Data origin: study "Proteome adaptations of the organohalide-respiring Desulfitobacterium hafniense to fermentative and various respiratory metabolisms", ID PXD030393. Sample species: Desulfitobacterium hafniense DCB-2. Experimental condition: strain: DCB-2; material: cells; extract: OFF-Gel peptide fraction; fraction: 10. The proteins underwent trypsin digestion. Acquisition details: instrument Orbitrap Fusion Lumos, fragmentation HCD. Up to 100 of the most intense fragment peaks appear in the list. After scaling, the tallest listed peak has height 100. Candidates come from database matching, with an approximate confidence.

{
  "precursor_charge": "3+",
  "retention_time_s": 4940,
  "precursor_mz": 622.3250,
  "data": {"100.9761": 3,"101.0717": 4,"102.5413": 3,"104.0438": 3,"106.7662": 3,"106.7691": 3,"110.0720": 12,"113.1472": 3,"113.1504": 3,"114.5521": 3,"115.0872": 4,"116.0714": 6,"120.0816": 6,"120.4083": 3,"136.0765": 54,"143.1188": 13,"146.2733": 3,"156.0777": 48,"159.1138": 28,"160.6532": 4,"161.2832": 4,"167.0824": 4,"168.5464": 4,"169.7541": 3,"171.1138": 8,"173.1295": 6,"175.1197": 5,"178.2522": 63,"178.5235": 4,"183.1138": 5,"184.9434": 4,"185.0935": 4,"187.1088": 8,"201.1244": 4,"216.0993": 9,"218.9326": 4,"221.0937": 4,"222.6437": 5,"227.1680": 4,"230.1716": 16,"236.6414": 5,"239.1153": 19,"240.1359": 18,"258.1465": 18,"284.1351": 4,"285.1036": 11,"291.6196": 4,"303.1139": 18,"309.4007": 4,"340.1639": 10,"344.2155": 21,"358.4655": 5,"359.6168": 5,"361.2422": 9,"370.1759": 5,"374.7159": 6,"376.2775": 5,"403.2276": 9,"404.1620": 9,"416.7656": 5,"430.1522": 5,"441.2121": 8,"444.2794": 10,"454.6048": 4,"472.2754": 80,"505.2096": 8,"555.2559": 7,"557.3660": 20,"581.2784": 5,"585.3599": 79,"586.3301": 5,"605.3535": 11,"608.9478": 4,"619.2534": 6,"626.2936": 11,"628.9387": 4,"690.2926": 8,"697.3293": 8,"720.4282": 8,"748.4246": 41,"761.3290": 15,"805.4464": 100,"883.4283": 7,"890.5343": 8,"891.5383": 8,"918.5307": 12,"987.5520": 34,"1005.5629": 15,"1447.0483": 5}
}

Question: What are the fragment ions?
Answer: y1 +H = 156.0777, y2 +M[Oxidation] = 303.1139, y3 +T = 404.1620, y4 +T = 505.2096, y5 +N = 619.2534, y6 +A = 690.2926, y7 +A = 761.3290, b1 +[TMT6plex]-N = 344.2155, b2 +Q = 472.2754, b3 +L = 585.3599, b4 +Y = 748.4246, b5 +G = 805.4464, b6 +I = 918.5307, b7 +S = 1005.5629, y2-CH4SO = 239.1153, y2-H2O = 285.1036, y3-CH4SO = 340.1639, y4-CH4SO = 441.2121, y5-CH4SO = 555.2559, y6-CH4SO = 626.2936, y7-CH4SO = 697.3293, y9-CH4SO = 883.4283, b7-H2O = 987.5520, a2 = 444.2794, a3 = 557.3660, a4 = 720.4282, a6 = 890.5343, int(GI-CO) = 143.1188, int(SV-CO) = 159.1138, int(GI) = 171.1138, int(IS-CO) = 173.1295, int(IS-H2O) = 183.1138, int(SV) = 187.1088, int(IS) = 201.1244, int(NT) = 216.0993, int(YG) = 221.0937, int(GIS-H2O) = 240.1359, int(GIS) = 258.1465, immonium Q = 101.0717, immonium H = 110.0720, immonium Y = 136.0765, cleaved tag = 230.1716, a6 isotope = 891.5383

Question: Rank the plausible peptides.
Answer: [TMT6plex]-NQLYGISVAANTTM[Oxidation]H (secure)

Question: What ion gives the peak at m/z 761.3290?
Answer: At m/z 761.3290: y7, corresponding to the last 7 residues (AANTTMH), charge 1+.

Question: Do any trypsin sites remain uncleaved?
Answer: Count: 0.

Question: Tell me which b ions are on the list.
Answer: b1, b2, b3, b4, b5, b6 and b7.

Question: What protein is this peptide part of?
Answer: Ferredoxin (Dhaf_3879, B8FSA7), residues 276 to 290.